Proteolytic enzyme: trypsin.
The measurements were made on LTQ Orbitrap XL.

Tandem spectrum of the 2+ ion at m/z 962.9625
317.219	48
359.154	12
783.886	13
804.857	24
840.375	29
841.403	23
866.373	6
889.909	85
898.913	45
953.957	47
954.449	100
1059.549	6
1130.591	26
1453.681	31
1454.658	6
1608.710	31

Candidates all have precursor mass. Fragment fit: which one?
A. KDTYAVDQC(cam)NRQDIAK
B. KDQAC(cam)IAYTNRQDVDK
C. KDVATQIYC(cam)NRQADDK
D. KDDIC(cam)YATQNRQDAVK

The answer is D, KDDIC(cam)YATQNRQDAVK. Tally of matched b and y ions: 3 for A, 3 for B, 3 for C and 13 for D.

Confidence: 99%
Assignments: 954.449 -> precursor-17^2; 889.909 -> b15^2; 317.219 -> y3; 953.957 -> precursor-18^2; 898.913 -> y15^2; 1608.710 -> b13; 1453.681 -> y12; 840.375 -> b14^2; 1130.591 -> y10; 804.857 -> b13^2; 841.403 -> y14^2; 783.886 -> y13^2; 359.154 -> b3; 866.373 -> b7; 1059.549 -> y9